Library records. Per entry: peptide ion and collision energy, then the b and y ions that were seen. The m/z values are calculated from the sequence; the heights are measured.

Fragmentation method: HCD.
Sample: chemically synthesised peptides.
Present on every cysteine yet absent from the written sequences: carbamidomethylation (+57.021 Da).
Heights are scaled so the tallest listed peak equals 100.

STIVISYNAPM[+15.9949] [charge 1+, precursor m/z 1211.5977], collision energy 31
166.053 ... 6 <y1+>
263.106 ... 100 <y2+>
302.171 ... 23 <b3+>
334.143 ... 18 <y3+>
401.239 ... 44 <b4+>
448.186 ... 3 <y4+>
514.324 ... 10 <b5+>
601.356 ... 3 <b6+>
949.499 ... 22 <b9+>

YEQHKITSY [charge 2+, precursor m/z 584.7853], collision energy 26
182.081 ... 33 <y1+>
269.113 ... 82 <y2+>
293.113 ... 55 <b2+>
370.161 ... 31 <y3+>
400.208 ... 8 <b6++>
421.172 ... 16 <b3+>
438.732 ... 55 <y7++>
450.732 ... 36 <b7++>
483.245 ... 5 <y4+>
494.248 ... 100 <b8++>
503.254 ... 62 <y8++>
558.231 ... 25 <b4+>
611.340 ... 39 <y5+>
686.326 ... 26 <b5+>
748.399 ... 71 <y6+>
799.410 ... 62 <b6+>
876.457 ... 49 <y7+>
900.457 ... 59 <b7+>
987.489 ... 14 <b8+>
1005.500 ... 16 <y8+>

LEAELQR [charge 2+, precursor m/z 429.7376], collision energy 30
175.119 ... 12 <y1+>
243.134 ... 24 <b2+>
303.178 ... 4 <y2+>
314.171 ... 4 <b3+>
416.262 ... 15 <y3+>
545.304 ... 14 <y4+>
616.341 ... 100 <y5+>
745.384 ... 35 <y6+>

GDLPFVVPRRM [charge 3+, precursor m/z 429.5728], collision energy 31
150.058 ... 1 <y1+>
173.056 ... 3 <b2+>
329.694 ... 1 <y5++>
379.229 ... 6 <y6++>
452.763 ... 26 <y7++>
501.289 ... 100 <y8++>
557.831 ... 11 <y9++>
559.313 ... 1 <y4+>
904.519 ... 1 <y7+>

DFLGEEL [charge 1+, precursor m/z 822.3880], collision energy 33
132.102 ... 17 <y1+>
261.145 ... 10 <y2+>
263.103 ... 100 <b2+>
376.187 ... 17 <b3+>
390.187 ... 3 <y3+>
433.208 ... 12 <b4+>
447.209 ... 7 <y4+>
560.293 ... 8 <y5+>
562.251 ... 8 <b5+>
691.293 ... 4 <b6+>
707.361 ... 2 <y6+>

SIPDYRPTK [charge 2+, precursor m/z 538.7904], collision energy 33
147.113 ... 8 <y1+>
201.123 ... 9 <b2+>
332.692 ... 8 <y5++>
345.213 ... 3 <y3+>
390.206 ... 1 <y6++>
438.732 ... 100 <y7++>
501.314 ... 2 <y4+>
664.378 ... 37 <y5+>
779.405 ... 19 <y6+>
876.457 ... 41 <y7+>
930.468 ... 1 <b8+>

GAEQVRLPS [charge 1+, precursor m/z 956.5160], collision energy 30
203.103 ... 9 <y2+>
258.108 ... 25 <b3+>
386.167 ... 28 <b4+>
472.288 ... 17 <y4+>
485.235 ... 16 <b5+>
571.356 ... 14 <y5+>
641.337 ... 100 <b6+>
699.415 ... 50 <y6+>
754.421 ... 52 <b7+>
851.473 ... 9 <b8+>

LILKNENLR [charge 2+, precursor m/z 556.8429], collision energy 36
175.119 ... 13 <y1+>
227.175 ... 37 <b2+>
288.203 ... 4 <y2+>
356.224 ... 2 <b6++>
387.217 ... 24 <y6++>
402.246 ... 10 <y3+>
443.759 ... 17 <y7++>
500.301 ... 7 <y8++>
531.289 ... 12 <y4+>
645.331 ... 91 <y5+>
773.426 ... 70 <y6+>
886.510 ... 100 <y7+>
999.595 ... 6 <y8+>